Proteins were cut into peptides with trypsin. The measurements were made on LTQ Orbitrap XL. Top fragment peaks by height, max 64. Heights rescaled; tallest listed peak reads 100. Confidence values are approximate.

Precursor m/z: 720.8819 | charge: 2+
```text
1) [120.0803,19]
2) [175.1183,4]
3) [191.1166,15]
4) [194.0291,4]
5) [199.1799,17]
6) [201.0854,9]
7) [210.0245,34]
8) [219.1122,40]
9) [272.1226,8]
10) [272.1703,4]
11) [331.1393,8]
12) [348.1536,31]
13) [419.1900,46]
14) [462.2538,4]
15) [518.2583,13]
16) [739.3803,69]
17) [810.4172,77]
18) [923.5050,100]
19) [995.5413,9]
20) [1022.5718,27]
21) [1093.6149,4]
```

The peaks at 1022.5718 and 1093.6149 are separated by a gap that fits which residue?
The difference is 71.0431, which corresponds to alanine (A), residue mass 71.0371.

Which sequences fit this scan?
FAEAVLAGGHEIAR
Assignment confidence: high

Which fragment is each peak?
y9 (923.5050) | y8 (810.4172) | y7 (739.3803) | b4 (419.1900) | b2 (219.1122) | b3 (348.1536) | y10 (1022.5718) | Imm-F (120.0803) | a2 (191.1166) | b5 (518.2583) | int. AE (201.0854) | int. AEA (272.1226) | y1 (175.1183) | y9(2+) (462.2538) | y11 (1093.6149)